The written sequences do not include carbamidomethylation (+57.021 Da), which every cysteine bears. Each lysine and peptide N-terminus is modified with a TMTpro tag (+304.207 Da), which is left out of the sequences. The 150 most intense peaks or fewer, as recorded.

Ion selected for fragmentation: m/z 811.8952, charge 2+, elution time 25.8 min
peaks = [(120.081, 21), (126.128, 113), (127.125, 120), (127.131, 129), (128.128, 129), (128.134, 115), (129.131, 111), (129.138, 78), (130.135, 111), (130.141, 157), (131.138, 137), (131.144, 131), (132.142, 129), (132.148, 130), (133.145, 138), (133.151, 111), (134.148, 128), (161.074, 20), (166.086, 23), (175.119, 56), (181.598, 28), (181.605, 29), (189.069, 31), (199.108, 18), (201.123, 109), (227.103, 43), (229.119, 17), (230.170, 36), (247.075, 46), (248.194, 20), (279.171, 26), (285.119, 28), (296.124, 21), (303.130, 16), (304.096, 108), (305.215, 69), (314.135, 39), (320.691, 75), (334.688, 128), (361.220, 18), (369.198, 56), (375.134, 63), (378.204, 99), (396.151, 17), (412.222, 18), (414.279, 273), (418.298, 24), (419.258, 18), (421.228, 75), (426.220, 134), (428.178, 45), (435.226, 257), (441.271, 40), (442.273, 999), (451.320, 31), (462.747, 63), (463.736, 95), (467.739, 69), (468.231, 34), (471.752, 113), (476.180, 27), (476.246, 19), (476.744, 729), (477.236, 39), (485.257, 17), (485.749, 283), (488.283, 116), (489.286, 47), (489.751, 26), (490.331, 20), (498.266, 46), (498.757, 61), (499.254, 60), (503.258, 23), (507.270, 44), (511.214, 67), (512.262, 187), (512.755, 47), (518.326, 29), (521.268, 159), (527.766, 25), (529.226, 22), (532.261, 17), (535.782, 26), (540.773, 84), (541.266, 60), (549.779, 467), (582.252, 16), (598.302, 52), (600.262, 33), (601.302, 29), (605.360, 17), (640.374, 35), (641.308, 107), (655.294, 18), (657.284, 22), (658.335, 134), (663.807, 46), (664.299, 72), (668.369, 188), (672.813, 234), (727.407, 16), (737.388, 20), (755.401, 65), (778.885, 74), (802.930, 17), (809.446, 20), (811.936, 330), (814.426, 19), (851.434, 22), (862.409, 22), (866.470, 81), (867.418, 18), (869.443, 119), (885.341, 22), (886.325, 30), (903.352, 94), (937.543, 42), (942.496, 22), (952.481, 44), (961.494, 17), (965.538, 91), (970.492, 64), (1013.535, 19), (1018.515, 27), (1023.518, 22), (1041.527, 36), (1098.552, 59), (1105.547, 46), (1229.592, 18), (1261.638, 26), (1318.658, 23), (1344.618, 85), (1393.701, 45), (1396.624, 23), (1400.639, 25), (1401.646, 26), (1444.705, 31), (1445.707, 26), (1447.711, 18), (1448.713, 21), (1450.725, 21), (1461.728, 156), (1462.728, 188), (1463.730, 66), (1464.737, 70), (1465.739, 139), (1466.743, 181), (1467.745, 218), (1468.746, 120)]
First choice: HPESNTAGMDIF
How sure: very high
Modified residues: only the fixed ones
Molecular formula: C64[13C]7H108N16[15N]2O23S
Mass error: +1.7 ppm
Matched intensity: 59%
Neutral mass: 1621.776 Da
Peptide ends: one end was not made by the enzyme
Ion assignments: 442.273 = b1, 476.744 = b6-18^2, 549.779 = b8^2, 485.749 = b6^2, 414.279 = a1, 672.813 = b10^2, 668.369 = b3, 512.262 = b7-18^2, 521.268 = b7^2, 130.141 = tag reporter, 133.145 = tag reporter, 131.138 = tag reporter, 131.144 = tag reporter, 132.148 = tag reporter, 132.142 = tag reporter, 127.131 = tag reporter, 128.128 = tag reporter, 134.148 = tag reporter, 127.125 = tag reporter, 869.443 = b5, 128.134 = tag reporter, 126.128 = tag reporter, 130.135 = tag reporter, 129.131 = tag reporter, 133.151 = tag reporter, 201.123 = DI-28 internal, 304.096 = GMD internal, 1344.618 = b10, 540.773 = b8-18^2, 129.138 = tag reporter, 664.299 = b10-17^2, 305.215 = whole tag, 755.401 = b4, 970.492 = b6, 375.134 = AGMD internal, 541.266 = b8-17^2, 1098.552 = b8, 512.755 = b7-17^2, 663.807 = b10-18^2, 247.075 = MD internal, 428.178 = PESN internal, 952.481 = b6-18, 227.103 = PE internal, 477.236 = b6-17^2, 314.135 = PES internal, 1041.527 = b7, 640.374 = a3, 600.262 = PESNTA internal, 189.069 = GM internal, 285.119 = SNT-18 internal, 279.171 = y2, 166.086 = y1, 942.496 = a6, 851.434 = b5-18, 529.226 = PESNT internal, 1023.518 = b7-18, 296.124 = PES-18 internal, 120.081 = Imm-F, 161.074 = GM-28 internal, 737.388 = b4-18, 1013.535 = a7, 1229.592 = b9, 199.108 = PE-28 internal, 229.119 = DI internal, 727.407 = a4, 303.130 = SNT internal

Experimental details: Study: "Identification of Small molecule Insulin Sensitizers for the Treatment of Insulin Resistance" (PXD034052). Source species: Mus musculus. The sample: multiplex: pooled TMTpro-16plex channels of mixed experimental conditions. Proteolytic enzyme: trypsin. Instrument used: Orbitrap Eclipse. Fragmentation used: HCD.